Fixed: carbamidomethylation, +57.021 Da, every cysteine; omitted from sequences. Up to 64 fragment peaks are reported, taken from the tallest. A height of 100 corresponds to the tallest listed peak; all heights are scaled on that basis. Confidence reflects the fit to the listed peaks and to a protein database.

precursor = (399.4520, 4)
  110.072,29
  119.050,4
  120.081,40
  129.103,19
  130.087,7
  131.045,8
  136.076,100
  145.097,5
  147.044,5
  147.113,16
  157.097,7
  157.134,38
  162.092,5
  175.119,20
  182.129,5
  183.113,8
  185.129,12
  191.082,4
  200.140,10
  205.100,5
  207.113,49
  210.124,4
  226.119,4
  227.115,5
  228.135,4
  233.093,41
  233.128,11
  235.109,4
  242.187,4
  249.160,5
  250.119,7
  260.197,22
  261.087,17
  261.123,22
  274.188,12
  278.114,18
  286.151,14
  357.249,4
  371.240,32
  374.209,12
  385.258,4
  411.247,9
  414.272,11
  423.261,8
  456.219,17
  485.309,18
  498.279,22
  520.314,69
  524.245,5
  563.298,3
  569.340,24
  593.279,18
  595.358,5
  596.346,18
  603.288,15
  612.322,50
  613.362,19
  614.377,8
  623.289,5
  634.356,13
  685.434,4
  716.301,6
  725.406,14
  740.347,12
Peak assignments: 175.119 -> y1; 274.188 -> y2; 411.247 -> y3; 498.279 -> y4; 612.322 -> y5; 725.406 -> y6; 131.045 -> b1; 278.114 -> b2; 716.301 -> b6-NH3; 250.119 -> a2; 456.219 -> SRPD internal; 110.072 -> Imm-H; 120.081 -> Imm-F
Best match: [+43.0058]-SFSRPDHLNSHVR
Match probability: 0.99
Mods: carbamylation on the N-terminus | Calculated monoisotopic mass: 1593.7760 Da | Share of listed intensity explained: 25% | Bond coverage: 8 of 12 | Species: Homo sapiens | Precursor neutral mass: 1593.779 Da

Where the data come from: The material is from Homo sapiens. The sample: strain: HEK293T; material: cells; method: Q Exactive, data-dependent MS/MS. Peptides were produced with trypsin as the protease. The fragmentation method was HCD.